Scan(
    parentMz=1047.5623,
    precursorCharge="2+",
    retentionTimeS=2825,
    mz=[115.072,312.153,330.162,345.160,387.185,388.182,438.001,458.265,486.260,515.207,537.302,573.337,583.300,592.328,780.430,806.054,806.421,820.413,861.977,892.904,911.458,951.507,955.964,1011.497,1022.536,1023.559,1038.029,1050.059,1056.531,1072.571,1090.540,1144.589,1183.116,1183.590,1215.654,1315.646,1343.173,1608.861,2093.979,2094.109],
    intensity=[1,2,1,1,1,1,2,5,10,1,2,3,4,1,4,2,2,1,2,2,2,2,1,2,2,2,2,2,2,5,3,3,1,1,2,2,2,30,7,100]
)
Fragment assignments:
458.265	a5
486.260	b5
537.302	internal PPVTAA
573.337	y5
583.300	b6
951.507	b10
1022.536	b11
1072.571	y10
1608.861	y16
2094.109	parent
Putative peptide: TGVDLPPVTAAPSSDLN[Deamidated]GLLR
Posterior probability: 40%
Next best: another sequence or form - 60%
Precursor neutral mass: 2093.110 Da

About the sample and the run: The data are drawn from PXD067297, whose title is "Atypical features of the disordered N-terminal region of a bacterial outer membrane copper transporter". Sample origin: Caulobacter vibrioides NA1000. The peptides result from digestion with trypsin. Instrument = timsTOF Pro.